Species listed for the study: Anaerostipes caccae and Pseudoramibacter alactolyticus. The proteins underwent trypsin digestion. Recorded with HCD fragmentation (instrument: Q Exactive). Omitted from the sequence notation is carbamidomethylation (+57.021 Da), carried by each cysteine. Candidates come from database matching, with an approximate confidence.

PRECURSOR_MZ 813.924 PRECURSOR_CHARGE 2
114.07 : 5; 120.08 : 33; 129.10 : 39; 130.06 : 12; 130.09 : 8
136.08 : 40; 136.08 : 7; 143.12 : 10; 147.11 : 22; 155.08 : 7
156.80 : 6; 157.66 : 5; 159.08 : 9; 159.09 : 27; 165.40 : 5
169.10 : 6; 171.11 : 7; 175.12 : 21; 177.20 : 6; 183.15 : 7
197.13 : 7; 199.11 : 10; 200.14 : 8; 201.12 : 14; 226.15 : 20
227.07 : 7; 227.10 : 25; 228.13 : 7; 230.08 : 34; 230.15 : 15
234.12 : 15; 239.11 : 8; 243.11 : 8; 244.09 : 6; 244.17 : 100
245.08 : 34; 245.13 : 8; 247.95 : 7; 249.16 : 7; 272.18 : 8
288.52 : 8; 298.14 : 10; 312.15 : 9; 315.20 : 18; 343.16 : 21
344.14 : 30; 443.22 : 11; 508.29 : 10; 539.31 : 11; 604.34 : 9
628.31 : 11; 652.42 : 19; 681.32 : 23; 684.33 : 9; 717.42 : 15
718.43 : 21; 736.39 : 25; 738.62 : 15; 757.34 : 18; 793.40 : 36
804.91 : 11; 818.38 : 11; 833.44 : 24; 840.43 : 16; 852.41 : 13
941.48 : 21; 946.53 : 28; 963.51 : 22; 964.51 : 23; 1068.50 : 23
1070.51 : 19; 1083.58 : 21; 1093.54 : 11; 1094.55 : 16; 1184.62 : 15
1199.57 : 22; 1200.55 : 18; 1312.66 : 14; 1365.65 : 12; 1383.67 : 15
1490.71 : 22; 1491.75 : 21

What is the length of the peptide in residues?
14 amino acid residues.

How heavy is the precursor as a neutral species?
(m/z − 1.00728) × 2 = 1625.833 Da.

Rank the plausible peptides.
EDVVTHLFEEIAPK [high, 99%]

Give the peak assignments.
  147.11 y1 +K
  244.17 y2 +P
  315.20 y3 +A
  833.44 y7
  946.53 y8 +L
  1083.58 y9 +H
  1184.62 y10 +T
  245.08 b2 +ED
  344.14 b3 +V
  443.22 b4 +V
  681.32 b6 +TH
  941.48 b8 +LF
  1070.51 b9 +E
  1199.57 b10 +E
  1312.66 b11 +I
  1383.67 b12 +A
  129.10 y1-H2O
  130.09 y1-NH3
  226.15 y2-H2O
  227.07 b2-H2O
  1365.65 b12-H2O
  804.91 prec-H2O++
  120.08 F immonium

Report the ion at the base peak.
The peak at m/z 244.17 is assigned to y2, which represents the last 2 residues (PK), charge 1+.

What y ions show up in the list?
y1, y2, y3, y7, y8, y9 and y10.

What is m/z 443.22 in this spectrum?
mz=443.22; ion=b4; description=the first 4 residues (EDVV), charge 1+